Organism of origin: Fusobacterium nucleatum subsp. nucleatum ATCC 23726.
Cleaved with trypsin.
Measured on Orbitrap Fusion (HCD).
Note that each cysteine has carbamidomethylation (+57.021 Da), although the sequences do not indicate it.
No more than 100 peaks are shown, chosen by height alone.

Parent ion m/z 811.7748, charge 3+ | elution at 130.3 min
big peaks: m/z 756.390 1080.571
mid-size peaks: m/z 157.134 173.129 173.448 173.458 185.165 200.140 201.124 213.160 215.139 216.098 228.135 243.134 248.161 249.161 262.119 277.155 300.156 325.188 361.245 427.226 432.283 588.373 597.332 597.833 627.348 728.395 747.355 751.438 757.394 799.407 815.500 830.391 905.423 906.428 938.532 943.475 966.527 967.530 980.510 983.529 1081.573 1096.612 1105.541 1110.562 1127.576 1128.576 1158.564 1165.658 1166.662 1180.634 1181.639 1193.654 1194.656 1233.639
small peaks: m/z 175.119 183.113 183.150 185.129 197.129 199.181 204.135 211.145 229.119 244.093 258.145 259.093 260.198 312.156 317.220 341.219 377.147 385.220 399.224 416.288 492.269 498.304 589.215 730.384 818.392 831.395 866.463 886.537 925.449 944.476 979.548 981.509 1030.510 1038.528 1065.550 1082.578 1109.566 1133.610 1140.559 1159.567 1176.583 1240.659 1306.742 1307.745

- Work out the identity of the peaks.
  228.135 (internal GVA); 248.161 (y2); 325.188 (internal PLN); 341.219 (internal LNL); 361.245 (y3); 377.147 (internal FND); 385.220 (b3); 427.226 (b7 2+); 432.283 (y4); 498.304 (b4); 588.373 (y6); 597.332 (b10 2+); 597.833 (b10 2+ M+1); 627.348 (b5); 728.395 (a6); 751.438 (y7); 756.390 (b6); 757.394 (b6 M+1); 866.463 (y8); 938.532 (a8); 943.475 (b16-NH3 2+); 966.527 (b8); 967.530 (b8 M+1); 980.510 (y9); 981.509 (y9 M+1); 1080.571 (b9); 1081.573 (b9 M+1); 1082.578 (b9 M+2); 1109.566 (y10-H2O); 1110.562 (y10-H2O M+1); 1127.576 (y10); 1128.576 (y10 M+1); 1165.658 (a10); 1166.662 (a10 M+1); 1193.654 (b10); 1194.656 (b10 M+1); 1240.659 (y11); 1306.742 (b11); 1307.745 (b11 M+1)

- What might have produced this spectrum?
  RLDIEEPLNLIFNDYGVAITK, probability 99%

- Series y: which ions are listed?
  y2, y3, y4, y6, y7, y8, y9, y10 and y11.

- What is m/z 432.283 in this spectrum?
  That peak, m/z 432.283, is y4: the last 4 residues (AITK), charge 1+.

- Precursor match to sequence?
  Compared with the calculated m/z (811.7723), the error amounts to +3.1 ppm.